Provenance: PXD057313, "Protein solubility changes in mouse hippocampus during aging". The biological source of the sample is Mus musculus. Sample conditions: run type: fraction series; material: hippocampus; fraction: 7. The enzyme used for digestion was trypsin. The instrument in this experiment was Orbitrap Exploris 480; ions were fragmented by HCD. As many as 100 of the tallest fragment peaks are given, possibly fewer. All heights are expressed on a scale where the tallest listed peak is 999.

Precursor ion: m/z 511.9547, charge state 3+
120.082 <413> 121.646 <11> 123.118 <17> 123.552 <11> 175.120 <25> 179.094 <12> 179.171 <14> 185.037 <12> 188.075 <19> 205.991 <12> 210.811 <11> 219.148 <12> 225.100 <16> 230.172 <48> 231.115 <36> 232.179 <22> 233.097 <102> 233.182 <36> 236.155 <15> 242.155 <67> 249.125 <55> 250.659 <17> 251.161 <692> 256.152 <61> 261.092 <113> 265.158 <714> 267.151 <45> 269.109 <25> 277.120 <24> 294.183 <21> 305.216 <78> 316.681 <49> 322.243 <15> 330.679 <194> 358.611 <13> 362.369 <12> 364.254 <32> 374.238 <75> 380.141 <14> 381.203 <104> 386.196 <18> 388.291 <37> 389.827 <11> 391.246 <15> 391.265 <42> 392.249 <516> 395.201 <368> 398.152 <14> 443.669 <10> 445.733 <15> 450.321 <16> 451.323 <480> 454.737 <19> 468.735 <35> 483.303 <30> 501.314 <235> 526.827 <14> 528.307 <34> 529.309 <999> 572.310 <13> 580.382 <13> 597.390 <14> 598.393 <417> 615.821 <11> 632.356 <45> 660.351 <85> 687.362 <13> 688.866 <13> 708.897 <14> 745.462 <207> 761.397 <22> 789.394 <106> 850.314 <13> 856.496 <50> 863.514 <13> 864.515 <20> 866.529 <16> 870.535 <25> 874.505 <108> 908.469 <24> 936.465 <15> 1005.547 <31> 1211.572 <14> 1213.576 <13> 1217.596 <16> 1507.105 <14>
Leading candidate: [TMTpro]-SHMEFFK[TMTpro], confident, 99%
Modified residues: a TMTpro tag on the N-terminus and a TMTpro tag on K7; Calculated monoisotopic mass: 1532.8307 Da; Bonds covered: 6 of 6; Protein: Nesprin-1 (Syne1, Q6ZWR6); Protein positions: 5032-5038; Species: Mus musculus; Neutral mass: 1532.842 Da
Fragment annotation: 120.08: imm(F), 233.10: ME-CO internal, 249.13: EF-CO internal, 256.15: b(2)-H2O 2+, 261.09: ME internal, 265.16: b(2) 2+, 269.11: HM internal, 277.12: EF internal, 305.22: cleaved tag, 330.68: b(3) 2+, 364.25: a(1), 380.14: HME-H2O internal, 386.20: b(4)-H2O 2+, 392.25: b(1), 395.20: b(4) 2+, 398.15: HME internal, 451.32: y(1), 468.74: b(5) 2+, 501.31: a(2), 529.31: b(2), 580.38: y(2)-H2O, 598.39: y(2), 632.36: a(3), 660.35: b(3), 745.46: y(3), 761.40: a(4), 789.39: b(4), 856.50: y(4)-H2O, 874.51: y(4), 908.47: a(5), 936.47: b(5), 1005.55: y(5)